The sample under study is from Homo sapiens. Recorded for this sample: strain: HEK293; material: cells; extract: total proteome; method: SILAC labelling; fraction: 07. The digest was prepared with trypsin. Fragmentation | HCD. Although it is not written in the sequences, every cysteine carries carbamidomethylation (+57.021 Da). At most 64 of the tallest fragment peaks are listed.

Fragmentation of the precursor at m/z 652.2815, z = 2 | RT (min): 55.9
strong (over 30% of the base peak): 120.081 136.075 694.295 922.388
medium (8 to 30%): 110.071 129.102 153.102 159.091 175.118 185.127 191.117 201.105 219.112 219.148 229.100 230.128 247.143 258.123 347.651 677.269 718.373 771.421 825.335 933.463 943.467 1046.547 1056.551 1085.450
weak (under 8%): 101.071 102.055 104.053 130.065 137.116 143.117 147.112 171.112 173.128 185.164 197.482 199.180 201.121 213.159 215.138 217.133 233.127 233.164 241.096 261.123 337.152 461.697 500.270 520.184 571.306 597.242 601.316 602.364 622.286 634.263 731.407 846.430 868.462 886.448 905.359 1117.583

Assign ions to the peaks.
175.118 -> y1, 597.242 -> y4, 694.295 -> y5, 347.651 -> y5^2, 825.335 -> y6, 922.388 -> y7, 461.697 -> y7^2, 1085.450 -> y8, 219.112 -> b2, 677.269 -> y5-NH3, 905.359 -> y7-NH3, 191.117 -> a2, 201.105 -> int. PM-CO, 229.100 -> int. PM, 233.127 -> int. YP-CO, 261.123 -> int. YP, 520.184 -> int. PFCD, 104.053 -> Imm-M, 120.081 -> Imm-F, 136.075 -> Imm-Y

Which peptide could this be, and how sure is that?
FAYPMPFCDR 99%

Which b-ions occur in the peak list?
b2.

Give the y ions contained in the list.
y1, y4, y5, y6, y7 and y8.

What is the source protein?
Calpain-7 (CAPN7, Q9Y6W3), residues 235 to 244.

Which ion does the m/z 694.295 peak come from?
Ion y5 is the peak at m/z 694.295: the last 5 residues (PFCDR), charge 1+.